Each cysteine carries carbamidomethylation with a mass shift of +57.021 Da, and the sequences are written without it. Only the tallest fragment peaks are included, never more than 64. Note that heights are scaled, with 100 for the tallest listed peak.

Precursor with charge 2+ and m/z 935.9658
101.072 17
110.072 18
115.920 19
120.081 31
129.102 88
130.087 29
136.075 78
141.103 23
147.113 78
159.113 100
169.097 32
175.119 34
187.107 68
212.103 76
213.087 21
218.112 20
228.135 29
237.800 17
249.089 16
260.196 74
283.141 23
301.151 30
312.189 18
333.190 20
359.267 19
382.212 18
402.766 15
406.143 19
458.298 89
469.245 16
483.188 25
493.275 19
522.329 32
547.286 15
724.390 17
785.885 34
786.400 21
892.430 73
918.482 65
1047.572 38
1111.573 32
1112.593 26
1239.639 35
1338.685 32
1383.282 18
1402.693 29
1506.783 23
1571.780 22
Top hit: SVNPAYQAM(ox)ELEYVLK (confidence 99%)
Modified residues: oxidation on M9
Molecular formula: C84H131N19O27S
Precursor mass error: -0.6 ppm
Intensity explained: 58%
Cleavages seen: 9 of 15
Taxon: Homo sapiens
Measured neutral mass: 1869.917 Da
Annotated peaks: a2 159.113; y1-H2O 129.102; y1 147.113; immonium Y 136.075; internal NP 212.103; y2 260.196; b2 187.107; y9-CH4SO 1047.572; y10 1239.639; y13^2+ 785.885; y9 1111.573; y4 522.329; b2-H2O 169.097; b3 301.151; y11 1402.693; y1-NH3 130.087; y13-CH4SO 1506.783; b3-H2O 283.141; y3 359.267; internal VNPA 382.212; immonium Q 101.072; b5 469.245; y9-H2O^2+ 547.286

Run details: This sample is of Homo sapiens origin. Sample details: material: liver tissue; method: LC-MS/MS, Q Exactive HF. Acquired with HCD fragmentation.